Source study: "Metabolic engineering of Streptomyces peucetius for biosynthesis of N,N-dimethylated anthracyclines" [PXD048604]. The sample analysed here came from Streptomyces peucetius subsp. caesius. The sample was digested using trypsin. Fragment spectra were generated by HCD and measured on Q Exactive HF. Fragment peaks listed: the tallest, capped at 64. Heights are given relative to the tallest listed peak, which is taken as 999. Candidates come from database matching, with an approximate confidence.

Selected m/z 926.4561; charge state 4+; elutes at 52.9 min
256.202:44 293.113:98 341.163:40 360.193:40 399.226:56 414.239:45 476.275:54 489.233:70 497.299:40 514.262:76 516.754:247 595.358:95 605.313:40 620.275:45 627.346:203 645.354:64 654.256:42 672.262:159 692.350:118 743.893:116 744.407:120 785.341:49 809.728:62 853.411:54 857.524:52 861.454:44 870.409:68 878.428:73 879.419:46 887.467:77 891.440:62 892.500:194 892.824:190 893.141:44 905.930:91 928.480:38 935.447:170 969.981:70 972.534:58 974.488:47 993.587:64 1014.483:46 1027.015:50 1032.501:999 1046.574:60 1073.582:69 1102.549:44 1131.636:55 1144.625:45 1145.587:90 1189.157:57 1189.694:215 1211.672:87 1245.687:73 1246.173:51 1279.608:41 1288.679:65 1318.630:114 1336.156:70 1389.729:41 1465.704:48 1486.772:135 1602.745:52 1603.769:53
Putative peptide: RVEELPYSQTDFHHAKPVYEMLPGWSEDITK - 99%
Monoisotopic mass: 3701.7824 Da
Precursor mass error: +3.5 ppm
Explained intensity: 57%
Protein: Adenylosuccinate synthetase (purA, A0ABY6IC84)
Organism: Streptomyces peucetius
Precursor neutral mass: 3701.795 Da
Order not shown by the fragments: R1-E4, P6-Y7, T10-D11, P17-E20, D28-K31
Fragment assignments:
256.202 44 unknown
293.113 98 internal-YE
341.163 40 internal-PGW
360.193 40 internal-PVY
399.226 56 unknown
414.239 45 unknown
476.275 54 y4
489.233 70 internal-PVYE
497.299 40 unknown
514.262 76 b4
516.754 247 y9(2+)
595.358 95 unknown
605.313 40 y5
620.275 45 internal-PVYEM
627.346 203 b5
645.354 64 unknown
654.256 42 unknown
672.262 159 internal-PGWSED
692.350 118 y6
743.893 116 unknown
744.407 120 unknown
785.341 49 unknown
809.728 62 b20(3+)
853.411 54 b21(3+)
857.524 52 unknown
861.454 44 unknown
870.409 68 b14(2+)
878.428 73 y7
879.419 46 unknown
887.467 77 b7
891.440 62 unknown
892.500 194 unknown
892.824 190 unknown
893.141 44 unknown
905.930 91 b15(2+)
928.480 38 unknown
935.447 170 y8
969.981 70 b16(2+)
972.534 58 unknown
974.488 47 b8
993.587 64 unknown
1014.483 46 y9-H2O
1027.015 50 unknown
1032.501 999 y9
1046.574 60 unknown
1073.582 69 unknown
1102.549 44 b9
1131.636 55 unknown
1144.625 45 unknown
1145.587 90 y10
1189.157 57 unknown
1189.694 215 unknown
1211.672 87 unknown
1245.687 73 unknown
1246.173 51 unknown
1279.608 41 b21(2+)
1288.679 65 unknown
1318.630 114 b11
1336.156 70 b22(2+)
1389.729 41 unknown
1465.704 48 b12
1486.772 135 unknown
1602.745 52 b13
1603.769 53 unknown